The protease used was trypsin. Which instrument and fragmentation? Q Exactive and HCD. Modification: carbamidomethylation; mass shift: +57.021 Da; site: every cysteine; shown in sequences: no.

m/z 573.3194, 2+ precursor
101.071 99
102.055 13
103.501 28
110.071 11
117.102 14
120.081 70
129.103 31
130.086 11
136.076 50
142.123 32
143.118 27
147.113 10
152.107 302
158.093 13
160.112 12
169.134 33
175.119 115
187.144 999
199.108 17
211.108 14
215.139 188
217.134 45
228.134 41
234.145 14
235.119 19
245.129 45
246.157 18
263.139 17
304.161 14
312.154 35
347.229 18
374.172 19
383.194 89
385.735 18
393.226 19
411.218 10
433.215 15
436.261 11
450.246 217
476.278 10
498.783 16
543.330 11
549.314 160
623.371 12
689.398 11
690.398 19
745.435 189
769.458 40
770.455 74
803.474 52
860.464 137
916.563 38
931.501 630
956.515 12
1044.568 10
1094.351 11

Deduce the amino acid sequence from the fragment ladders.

Precursor (2+) at m/z 573.3194: neutral mass 1144.624 Da.

Reading from the C-terminal end, the y series starts at water plus a proton (19.018):
y1 175.119: +156.101 = R
y2 246.157: +71.038 = A
y3 393.226: +147.069 = F
y4 450.246: +57.020 = G
y5 549.314: +99.068 = V
y 745.435: +196.121 = possibly P + V (order not shown)
y 860.464: +115.029 = D
y 931.501: +71.037 = A
Interval from the last y ion to the full peptide (MH+): 214.13 = possibly L/I + T (order not shown)

So far the sequence reads <gap 214.13>AD<gap 196.121>VGFAR, with masses in place of the unread parts.

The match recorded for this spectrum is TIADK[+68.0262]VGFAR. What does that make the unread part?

214.13 = TI (calculated 214.132)
196.121 = K[+68.0262] (calculated 196.121)
Total: 1144.624 Da calculated, 1144.624 Da from the precursor.

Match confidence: 90%
Explained peaks:
120.081  imm. F
158.093  y1-NH3
175.119  y1
187.144  a2
215.139  b2
246.157  y2
312.154  internal DK[+68.0262]
383.194  b4-H2O
393.226  y3
433.215  y4-NH3
450.246  y4
549.314  y5
745.435  y6
860.464  y7
931.501  y8